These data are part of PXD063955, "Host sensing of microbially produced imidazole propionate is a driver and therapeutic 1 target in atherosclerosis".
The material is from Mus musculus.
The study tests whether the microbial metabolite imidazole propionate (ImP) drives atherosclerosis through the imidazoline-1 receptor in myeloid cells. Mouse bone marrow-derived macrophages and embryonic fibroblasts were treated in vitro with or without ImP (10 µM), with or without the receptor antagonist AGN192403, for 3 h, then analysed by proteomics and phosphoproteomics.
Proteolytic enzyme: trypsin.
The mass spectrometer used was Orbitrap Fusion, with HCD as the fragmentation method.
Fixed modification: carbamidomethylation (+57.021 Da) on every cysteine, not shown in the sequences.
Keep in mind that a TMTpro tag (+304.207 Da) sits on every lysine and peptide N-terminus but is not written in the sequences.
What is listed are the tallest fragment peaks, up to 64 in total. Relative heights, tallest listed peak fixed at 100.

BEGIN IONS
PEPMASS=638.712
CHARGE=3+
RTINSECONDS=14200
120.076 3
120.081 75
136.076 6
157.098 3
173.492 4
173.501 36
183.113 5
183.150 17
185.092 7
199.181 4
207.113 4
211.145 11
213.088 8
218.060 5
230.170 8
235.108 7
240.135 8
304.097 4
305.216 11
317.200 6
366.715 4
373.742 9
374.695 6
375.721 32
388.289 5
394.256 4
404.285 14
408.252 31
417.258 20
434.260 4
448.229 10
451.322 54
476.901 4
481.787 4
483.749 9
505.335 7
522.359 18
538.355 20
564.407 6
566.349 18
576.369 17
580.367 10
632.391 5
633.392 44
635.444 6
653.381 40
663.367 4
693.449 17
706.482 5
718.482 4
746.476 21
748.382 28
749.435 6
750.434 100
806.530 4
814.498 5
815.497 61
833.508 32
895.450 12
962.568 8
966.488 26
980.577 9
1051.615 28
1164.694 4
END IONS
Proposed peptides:
#1 VTAGISFAIPSDK | 99%
Elemental formula: C75[13C]14H146N16[15N]4O25
Monoisotopic mass: 1913.1119 Da
Bonds covered: 12 of 12
Taxon: Mus musculus
Precursor neutral mass: 1913.114 Da
Stretches of unproven order: none
What each peak is: y1 = 451.322, y2 = 566.349, y3 = 653.381, y4 = 750.434, y4++ = 375.721, b1 = 404.285, b2 = 505.335, b3 = 576.369, b4 = 633.392, b5 = 746.476, b6 = 833.508, b7 = 980.577, b8 = 1051.615, b9 = 1164.694, y4-H2O++ = 366.715, b6-H2O = 815.497, b7-H2O = 962.568, a5 = 718.482, internal PS-CO = 157.098, internal IP-CO = 183.150, internal PS = 185.092, internal SF-CO = 207.113, internal IP = 211.145, internal SF = 235.108, Imm-F = 120.081, cleaved tag = 305.216